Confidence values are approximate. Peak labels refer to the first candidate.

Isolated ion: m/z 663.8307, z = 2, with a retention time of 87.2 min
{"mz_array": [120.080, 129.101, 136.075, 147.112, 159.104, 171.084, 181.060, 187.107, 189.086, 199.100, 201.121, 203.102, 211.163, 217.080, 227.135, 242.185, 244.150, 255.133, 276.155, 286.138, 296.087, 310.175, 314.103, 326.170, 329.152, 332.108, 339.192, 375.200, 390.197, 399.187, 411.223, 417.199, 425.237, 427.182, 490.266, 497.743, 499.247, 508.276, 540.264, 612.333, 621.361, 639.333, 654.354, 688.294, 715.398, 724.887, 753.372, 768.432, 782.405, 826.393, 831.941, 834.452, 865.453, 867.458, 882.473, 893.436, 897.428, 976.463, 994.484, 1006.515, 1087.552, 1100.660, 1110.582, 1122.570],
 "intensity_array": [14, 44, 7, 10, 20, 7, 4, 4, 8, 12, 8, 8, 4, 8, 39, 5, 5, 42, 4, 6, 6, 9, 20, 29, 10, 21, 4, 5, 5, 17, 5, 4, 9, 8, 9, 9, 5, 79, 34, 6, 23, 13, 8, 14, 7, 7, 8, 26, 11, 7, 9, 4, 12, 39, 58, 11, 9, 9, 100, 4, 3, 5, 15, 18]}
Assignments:
147.112 y1
310.175 y2
411.223 y3
508.276 y4
621.361 y5
768.432 y6
882.473 y7
1110.582 y9
217.080 b2
332.108 b3
129.101 y1-H2O
490.266 y4-H2O
865.453 y7-NH3
314.103 b3-H2O
427.182 b4-H2O
688.294 b6-H2O
189.086 a2
375.200 int(INF)
120.080 imm F
136.075 imm Y
ID: ESDINFLPTYK
Confidence: 99%
Modifications: none; Calculated mass: 1325.6503 Da; Precursor mass error: -2.6 ppm; Cleavages seen: 9 of 10; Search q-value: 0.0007; Precursor neutral mass: 1325.647 Da; Stretches of unproven order: E1-S2

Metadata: The sample comes from Paramecium triaurelia. Proteins were digested with trypsin. Spectra from LTQ Orbitrap Elite.